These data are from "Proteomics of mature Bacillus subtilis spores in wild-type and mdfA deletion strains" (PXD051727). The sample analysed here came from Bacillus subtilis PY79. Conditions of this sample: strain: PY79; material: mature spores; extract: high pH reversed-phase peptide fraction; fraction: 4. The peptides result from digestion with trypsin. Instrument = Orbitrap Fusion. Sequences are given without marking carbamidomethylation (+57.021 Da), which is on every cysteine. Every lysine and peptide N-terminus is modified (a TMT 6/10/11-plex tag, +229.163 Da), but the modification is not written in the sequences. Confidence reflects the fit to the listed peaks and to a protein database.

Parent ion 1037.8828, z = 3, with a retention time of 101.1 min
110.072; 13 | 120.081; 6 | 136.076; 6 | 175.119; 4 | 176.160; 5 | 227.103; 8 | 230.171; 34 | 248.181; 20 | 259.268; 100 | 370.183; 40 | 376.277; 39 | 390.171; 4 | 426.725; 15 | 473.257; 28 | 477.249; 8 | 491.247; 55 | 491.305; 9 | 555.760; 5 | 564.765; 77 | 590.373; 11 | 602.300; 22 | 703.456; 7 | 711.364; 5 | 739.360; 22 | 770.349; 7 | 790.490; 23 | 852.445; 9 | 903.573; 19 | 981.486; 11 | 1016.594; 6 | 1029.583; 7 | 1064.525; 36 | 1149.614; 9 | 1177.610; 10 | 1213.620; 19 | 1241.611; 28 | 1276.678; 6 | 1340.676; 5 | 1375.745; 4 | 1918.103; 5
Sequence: AGNEHLEM[+15.9949]NVVPEWGSNVISLVDK, probability 90%
Mods: oxidation on M8; Elemental formula: C131[13C]8H221N33[15N]2O43S; Backbone bonds with an ion: 6 of 23; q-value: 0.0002; Order not fixed by the main ion series: A1-V18
Fragment matches: [(376.277, "y1 +K"), (491.305, "y2 +D"), (590.373, "y3 +V"), (703.456, "y4 +L"), (790.490, "y5 +S"), (903.573, "y6 +I"), (555.760, "b8-NH3^2+"), (711.364, "b11-H2O^2+"), (110.072, "imm. H"), (230.171, "tag ion")]